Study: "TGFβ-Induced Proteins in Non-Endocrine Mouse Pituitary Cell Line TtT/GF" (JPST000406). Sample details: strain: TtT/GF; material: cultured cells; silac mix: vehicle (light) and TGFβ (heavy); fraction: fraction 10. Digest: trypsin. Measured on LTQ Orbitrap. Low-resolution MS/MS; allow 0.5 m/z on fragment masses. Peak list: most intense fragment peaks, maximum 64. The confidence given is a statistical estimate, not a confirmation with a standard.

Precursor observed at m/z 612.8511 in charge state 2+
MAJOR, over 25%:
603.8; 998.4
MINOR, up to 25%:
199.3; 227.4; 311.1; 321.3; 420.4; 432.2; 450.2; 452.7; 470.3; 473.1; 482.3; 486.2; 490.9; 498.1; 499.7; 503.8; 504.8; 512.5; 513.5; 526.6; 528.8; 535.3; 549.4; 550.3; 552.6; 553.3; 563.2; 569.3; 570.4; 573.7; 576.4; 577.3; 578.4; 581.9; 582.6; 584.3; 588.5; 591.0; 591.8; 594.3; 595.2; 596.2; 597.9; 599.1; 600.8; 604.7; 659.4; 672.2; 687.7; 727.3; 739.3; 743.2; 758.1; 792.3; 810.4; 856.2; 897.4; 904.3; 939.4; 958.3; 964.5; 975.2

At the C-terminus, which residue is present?
K (lysine).

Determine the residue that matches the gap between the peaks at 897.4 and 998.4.
gap=101.0; residue=threonine (T); residue mass=101.0

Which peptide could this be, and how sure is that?
ILTGLNYEAPK[Label:13C(6)] (99%)

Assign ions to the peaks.
432.2: y4-H2O | 450.2: y4 | 498.1: b5 | 499.7: y9++ | 594.3: b6-H2O | 595.2: b6-NH3 or y5-H2O | 603.8: parent-H2O++ | 727.3: y6 | 897.4: y8 | 904.3: b8 | 958.3: b9-NH3 | 998.4: y9

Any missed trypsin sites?
There are none.

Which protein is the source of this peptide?
Sterol-4-alpha-carboxylate 3-dehydrogenase, decarboxylating (Nsdhl, Q9R1J0), residues 271 to 281.

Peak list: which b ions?
b5 and b8.